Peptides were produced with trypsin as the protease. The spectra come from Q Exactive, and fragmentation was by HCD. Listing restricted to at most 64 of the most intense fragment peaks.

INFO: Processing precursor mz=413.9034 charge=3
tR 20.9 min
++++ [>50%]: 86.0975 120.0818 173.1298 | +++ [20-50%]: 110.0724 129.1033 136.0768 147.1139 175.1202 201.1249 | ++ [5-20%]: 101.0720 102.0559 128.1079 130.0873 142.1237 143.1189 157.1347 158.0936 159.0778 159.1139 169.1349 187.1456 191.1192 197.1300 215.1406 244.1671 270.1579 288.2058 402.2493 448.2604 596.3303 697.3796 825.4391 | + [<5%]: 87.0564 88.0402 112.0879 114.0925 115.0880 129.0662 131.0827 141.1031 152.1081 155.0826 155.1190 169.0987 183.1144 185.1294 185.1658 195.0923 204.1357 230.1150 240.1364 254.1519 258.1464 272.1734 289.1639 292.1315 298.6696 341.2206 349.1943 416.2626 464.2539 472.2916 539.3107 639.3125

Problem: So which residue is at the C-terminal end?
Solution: R (arginine).

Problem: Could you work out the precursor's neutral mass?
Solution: 1238.688 Da; that is (m/z − 1.00728) times 3.

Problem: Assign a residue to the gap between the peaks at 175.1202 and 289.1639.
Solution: The distance between the peaks is 114.0437, which fits the residue mass of asparagine (N), 114.0429.

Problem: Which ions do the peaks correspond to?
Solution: 175.12 = y1 | 289.16 = y2 | 402.25 = y3 | 539.31 = y4 | 270.16 = y4^2 | 596.33 = y5 | 298.67 = y5^2 | 697.38 = y6 | 349.19 = y6^2 | 825.44 = y8 | 201.12 = b2 | 158.09 = y1-NH3 | 183.11 = b2-H2O | 173.13 = a2 | 101.07 = internal-GA-CO | 129.07 = internal-GA | 131.08 = internal-TG-CO | 159.08 = internal-TG | 187.15 = internal-LT-CO | 197.13 = internal-LT-H2O | 215.14 = internal-LT | 230.12 = internal-TGA | 86.10 = imm. L/I | 87.06 = imm. N | 110.07 = imm. H | 112.09 = imm. R-NH3

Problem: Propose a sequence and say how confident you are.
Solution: TVLTGATGHLNR - 99%

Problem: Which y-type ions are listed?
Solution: y1, y2, y3, y4, y5, y6 and y8.

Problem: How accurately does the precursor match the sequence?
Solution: m/z (calc) = 413.8983; error = +12.3 ppm.

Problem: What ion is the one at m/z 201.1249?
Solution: m/z 201.1249 is b2: the first 2 residues (TV), charge 1+.